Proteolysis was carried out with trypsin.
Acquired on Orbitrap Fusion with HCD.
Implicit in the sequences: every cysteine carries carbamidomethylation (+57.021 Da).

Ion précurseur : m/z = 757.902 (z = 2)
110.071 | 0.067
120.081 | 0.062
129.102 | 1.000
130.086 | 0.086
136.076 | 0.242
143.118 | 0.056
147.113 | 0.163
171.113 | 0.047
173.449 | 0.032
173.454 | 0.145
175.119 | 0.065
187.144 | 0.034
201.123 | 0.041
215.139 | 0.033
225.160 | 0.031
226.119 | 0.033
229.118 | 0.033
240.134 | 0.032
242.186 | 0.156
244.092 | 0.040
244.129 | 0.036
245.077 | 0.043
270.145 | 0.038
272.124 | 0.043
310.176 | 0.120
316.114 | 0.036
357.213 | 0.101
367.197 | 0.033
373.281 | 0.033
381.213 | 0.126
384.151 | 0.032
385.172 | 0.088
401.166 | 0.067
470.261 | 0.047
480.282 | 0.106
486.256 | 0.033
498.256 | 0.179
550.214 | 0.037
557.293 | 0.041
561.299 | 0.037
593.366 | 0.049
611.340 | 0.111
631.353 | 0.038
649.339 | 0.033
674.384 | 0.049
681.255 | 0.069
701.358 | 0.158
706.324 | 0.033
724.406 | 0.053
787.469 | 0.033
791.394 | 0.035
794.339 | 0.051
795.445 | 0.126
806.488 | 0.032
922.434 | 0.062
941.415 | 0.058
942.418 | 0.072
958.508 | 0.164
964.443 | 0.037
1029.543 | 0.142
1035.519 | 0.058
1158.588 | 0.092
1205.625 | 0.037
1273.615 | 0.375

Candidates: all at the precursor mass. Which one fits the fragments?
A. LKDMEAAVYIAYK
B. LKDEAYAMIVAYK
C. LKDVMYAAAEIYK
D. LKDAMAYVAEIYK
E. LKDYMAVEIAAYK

B, which is LKDEAYAMIVAYK.

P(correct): 0.99
Peak assignments: 147.11 is y1, 310.18 is y2, 381.21 is y3, 480.28 is y4, 593.37 is y5, 724.41 is y6, 795.45 is y7, 958.51 is y8, 1029.54 is y9, 1158.59 is y10, 1273.62 is y11, 701.36 is y12++, 242.19 is b2, 357.21 is b3, 486.26 is b4, 557.29 is b5, 791.39 is b7, 922.43 is b8, 1035.52 is b9, 1205.63 is b11, 129.10 is y1-H2O, 130.09 is y1-NH3, 225.16 is b2-NH3, 143.12 is int(VA-CO), 171.11 is int(VA), 244.13 is int(KD), 245.08 is int(DE), 316.11 is int(DEA), 136.08 is imm Y